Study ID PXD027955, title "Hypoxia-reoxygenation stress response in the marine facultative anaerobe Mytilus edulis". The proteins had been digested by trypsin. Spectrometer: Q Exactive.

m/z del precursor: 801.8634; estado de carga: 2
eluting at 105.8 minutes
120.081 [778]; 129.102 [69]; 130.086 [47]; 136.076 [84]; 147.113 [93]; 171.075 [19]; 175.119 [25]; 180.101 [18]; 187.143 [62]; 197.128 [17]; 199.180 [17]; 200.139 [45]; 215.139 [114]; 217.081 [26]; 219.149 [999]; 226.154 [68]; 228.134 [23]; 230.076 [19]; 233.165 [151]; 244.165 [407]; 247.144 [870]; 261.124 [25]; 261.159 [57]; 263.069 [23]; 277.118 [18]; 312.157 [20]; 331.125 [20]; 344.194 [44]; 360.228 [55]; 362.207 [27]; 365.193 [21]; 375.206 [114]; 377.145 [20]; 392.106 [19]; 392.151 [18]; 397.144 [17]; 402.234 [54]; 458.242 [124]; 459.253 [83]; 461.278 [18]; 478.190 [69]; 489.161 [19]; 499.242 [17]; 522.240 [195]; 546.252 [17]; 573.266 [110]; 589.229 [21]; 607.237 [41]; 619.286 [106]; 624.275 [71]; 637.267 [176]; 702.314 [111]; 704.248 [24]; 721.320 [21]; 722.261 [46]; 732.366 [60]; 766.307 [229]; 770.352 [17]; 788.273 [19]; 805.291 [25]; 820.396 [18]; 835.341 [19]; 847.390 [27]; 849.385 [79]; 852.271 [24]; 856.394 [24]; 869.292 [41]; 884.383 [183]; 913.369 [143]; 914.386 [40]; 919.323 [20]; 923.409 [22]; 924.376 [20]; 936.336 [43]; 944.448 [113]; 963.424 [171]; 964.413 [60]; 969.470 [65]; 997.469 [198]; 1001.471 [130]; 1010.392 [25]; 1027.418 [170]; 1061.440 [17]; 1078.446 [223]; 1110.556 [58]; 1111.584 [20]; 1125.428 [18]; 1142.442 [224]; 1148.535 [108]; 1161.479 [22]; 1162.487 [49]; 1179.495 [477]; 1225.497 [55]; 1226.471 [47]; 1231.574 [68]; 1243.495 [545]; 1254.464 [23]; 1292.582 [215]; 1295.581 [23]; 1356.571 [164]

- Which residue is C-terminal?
  Lysine [K].

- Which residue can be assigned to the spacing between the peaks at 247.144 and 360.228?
  With a residue mass of 113.084, leucine or isoleucine (L/I) matches the gap of 113.084.

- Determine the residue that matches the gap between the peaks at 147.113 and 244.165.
  The observed gap, 97.052, agrees with the residue mass of proline (P), 97.053.

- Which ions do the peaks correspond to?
  imm. F at 120.081 | y1-H2O at 129.102 | y1-NH3 at 130.086 | y1 at 147.113 | int. IT-CO at 187.143 | int. IT-H2O at 197.128 | int. IT at 215.139 | int. TD at 217.081 | a2 at 219.149 | y2-H2O at 226.154 | int. DN at 230.076 | int. FI-CO at 233.165 | y2 at 244.165 | b2 at 247.144 | int. FI at 261.159 | int. DM[+15.9949] at 263.069 | int. FE at 277.118 | int. TDN at 331.125 | int. FIT-H2O at 344.194 | b3 at 360.228 | int. FIT at 362.207 | y3 at 375.206 | int. DNF at 377.145 | y4-CH4SO at 458.242 | b4 at 461.278 | int. TDNF at 478.190 | y4 at 522.240 | y5-CH4SO at 573.266 | y5 at 637.267 | y6-CH4SO at 702.314 | y6 at 766.307 | b7-NH3 at 820.396 | y7-CH4SO at 849.385 | y7 at 913.369 | y8-CH4SO at 963.424 | y8-NH3 at 1010.392 | y8 at 1027.418 | y9-CH4SO at 1078.446 | y9-NH3 at 1125.428 | y9 at 1142.442 | y10-CH4SO at 1179.495 | y10-H2O at 1225.497 | y10-NH3 at 1226.471 | y10 at 1243.495 | y11-CH4SO at 1292.582 | y11 at 1356.571

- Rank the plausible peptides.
  VFITDNFEDM[+15.9949]MPK
Confidence: 95%
Runners-up: nothing close
Likely co-fragmented peptide: NLHGDSPYLIM[+15.9949]FGPDIC[+57.0215]GPGTK (3+), giving b2 at 228.134 | b3 at 365.193 | y4 at 402.234 | y5 at 459.253 | y6 at 619.286 | b6 at 624.275 | b7 at 721.320 | y7 at 732.366 | b8 at 884.383 | y9 at 944.448 | b9 at 997.469 | y10 at 1001.471 | b10 at 1110.556 | y11 at 1148.535 | y12 at 1295.581